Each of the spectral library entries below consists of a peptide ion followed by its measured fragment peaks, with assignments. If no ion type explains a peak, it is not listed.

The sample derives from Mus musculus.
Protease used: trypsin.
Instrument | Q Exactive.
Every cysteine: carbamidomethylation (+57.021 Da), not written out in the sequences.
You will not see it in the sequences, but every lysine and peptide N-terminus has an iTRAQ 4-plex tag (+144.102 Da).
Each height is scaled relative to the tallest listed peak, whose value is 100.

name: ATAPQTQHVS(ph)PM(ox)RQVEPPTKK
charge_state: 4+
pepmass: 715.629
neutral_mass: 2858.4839
moz: [101.071, 102.055, 110.072, 112.087, 145.109, 216.146, 226.118, 230.114, 273.695, 274.187, 291.215, 317.195, 327.166, 360.237, 381.260, 388.232, 420.784, 429.787, 455.226, 481.253, 481.752, 490.258, 563.412, 568.357, 574.304, 574.807, 592.285, 613.344, 761.512, 824.438, 842.450, 858.567]
I: [18, 6, 90, 5, 41, 8, 29, 6, 15, 7, 35, 8, 5, 6, 22, 50, 8, 100, 5, 5, 5, 7, 8, 5, 6, 7, 5, 18, 24, 6, 17, 67]
annotation: ["Imm-Q", "Imm-E", "Imm-H", "Imm-R-NH3", "cleaved tag", "b1", "internal-PQ", "internal-QT", "y2-NH3^2", "y1-NH3", "y1", "b2", "internal-PQT", "a3", "y4^2", "b3", "y5-H2O^2", "y5^2", "internal-PQTQ", "b8-H2O^2", "b8-H2O^2+i", "b8^2", "y2", "internal-PPTK", "b10-H3PO4^2", "b10-H3PO4^2+i", "internal-PQTQH", "b5", "y4", "b7-H2O", "b7", "y5"]
Assignment confidence: 0.95

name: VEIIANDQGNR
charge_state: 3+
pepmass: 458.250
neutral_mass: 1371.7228
moz: [101.071, 102.055, 112.087, 145.108, 158.093, 175.119, 244.177, 272.136, 301.115, 329.155, 346.184, 373.220, 456.230, 474.242, 486.304, 589.269, 599.388, 703.312, 774.347]
I: [4, 4, 9, 14, 14, 35, 11, 3, 3, 3, 38, 100, 9, 56, 94, 19, 23, 10, 5]
annotation: ["Imm-Q", "Imm-E", "Imm-R-NH3", "cleaved tag", "y1-NH3", "y1", "b1", "y2-NH3", "internal-AND", "y3-NH3", "y3", "b2", "y4-H2O", "y4", "b3", "y5", "b4", "y6", "y7"]
Assignment confidence: 0.99

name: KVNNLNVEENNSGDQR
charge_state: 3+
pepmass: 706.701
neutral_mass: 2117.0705
moz: [101.071, 102.055, 112.087, 145.109, 157.108, 158.093, 175.119, 228.134, 229.094, 244.093, 285.167, 286.152, 303.178, 315.715, 372.735, 417.306, 429.277, 475.228, 477.785, 486.298, 516.378, 535.833, 562.260, 591.835, 592.341, 600.355, 630.419, 659.274, 676.301, 744.462, 773.318, 790.346, 829.549, 857.546, 901.370, 919.388, 971.590, 1030.420, 1048.431, 1261.537]
I: [3, 10, 6, 12, 3, 8, 21, 3, 2, 3, 6, 12, 98, 15, 100, 7, 32, 9, 16, 56, 2, 9, 9, 3, 3, 2, 11, 3, 7, 34, 2, 13, 3, 7, 6, 17, 13, 3, 16, 3]
annotation: ["Imm-Q", "Imm-E", "Imm-R-NH3", "cleaved tag", "y1-H2O", "y1-NH3", "y1", "internal-NL", "internal-NN", "internal-EN", "y2-H2O", "y2-NH3", "y2", "b3^2", "b4^2", "b1", "b5^2", "y4", "b6-NH3^2", "b6^2", "b2", "b7^2", "y5", "b8-NH3^2", "b8-NH3^2+i", "b8^2", "b3", "y6-NH3", "y6", "b4", "y7-NH3", "y7", "a5", "b5", "y8-H2O", "y8", "b6", "y9-H2O", "y9", "y11"]
Assignment confidence: 0.99

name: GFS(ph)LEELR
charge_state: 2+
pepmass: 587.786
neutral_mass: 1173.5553
moz: [102.055, 112.087, 120.081, 145.109, 158.093, 174.135, 175.119, 202.128, 241.083, 259.093, 271.177, 288.203, 321.205, 349.201, 399.235, 417.245, 418.221, 531.306, 538.797, 546.288, 659.371, 660.349, 728.394, 789.390, 875.462, 902.472]
I: [20, 14, 29, 12, 29, 13, 100, 23, 4, 3, 14, 93, 13, 10, 3, 13, 33, 26, 83, 4, 12, 27, 24, 35, 19, 5]
annotation: ["Imm-E", "Imm-R-NH3", "Imm-F", "cleaved tag", "y1-NH3", "a1", "y1", "b1", "internal-EE-H2O", "internal-EE", "y2-NH3", "y2", "a2", "b2", "y3-H2O", "y3", "b3-H3PO4", "b4-H3PO4", "parent-H3PO4^2", "y4", "y5", "b5-H3PO4", "y6-H3PO4", "b6-H3PO4", "y7-H3PO4", "b7-H3PO4"]
Assignment confidence: 0.99